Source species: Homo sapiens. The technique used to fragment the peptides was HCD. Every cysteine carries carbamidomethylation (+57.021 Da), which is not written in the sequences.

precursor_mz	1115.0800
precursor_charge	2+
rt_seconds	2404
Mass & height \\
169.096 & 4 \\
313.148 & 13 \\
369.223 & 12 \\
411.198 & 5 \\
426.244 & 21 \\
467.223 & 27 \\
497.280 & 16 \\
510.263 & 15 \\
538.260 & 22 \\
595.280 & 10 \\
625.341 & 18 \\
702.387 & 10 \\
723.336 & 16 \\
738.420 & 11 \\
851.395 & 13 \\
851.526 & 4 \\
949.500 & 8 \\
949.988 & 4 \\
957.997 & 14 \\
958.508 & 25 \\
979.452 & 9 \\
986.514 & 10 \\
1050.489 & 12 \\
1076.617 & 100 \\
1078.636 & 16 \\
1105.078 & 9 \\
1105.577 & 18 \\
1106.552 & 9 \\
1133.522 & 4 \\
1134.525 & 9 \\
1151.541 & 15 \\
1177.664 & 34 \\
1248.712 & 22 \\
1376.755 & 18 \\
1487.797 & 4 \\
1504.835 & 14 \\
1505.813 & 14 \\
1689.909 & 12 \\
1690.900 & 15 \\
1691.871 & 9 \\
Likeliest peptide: [Acetyl]-AGSGPGAGQQQATPGALLQAGPPR
Reliability: highly likely, 90%
Mods: acetylation on the N-terminus; Molecular formula: C94H153N31O32; Precursor mass error: +7.0 ppm; Bond coverage: 13 of 23; Protein match: U5 small nuclear ribonucleoprotein 40 kDa protein (SNRNP40, Q96DI7); Organism: Homo sapiens
Interpreted peaks: 369.223: y_3 | 411.198: int. PGAGQ | 426.244: y_4 | 497.280: y_5 | 625.341: y_6 | 738.420: y_7 | 949.500: y_20-NH3++ | 957.997: y_20++ | 986.514: y_21++ | 1076.617: y_11 | 1106.552: p-NH3++ | 1177.664: y_12 | 1248.712: y_13 | 1376.755: y_14 | 1487.797: y_15-NH3 | 1504.835: y_15 | 1689.909: y_17 | 1690.900: y_17 isotope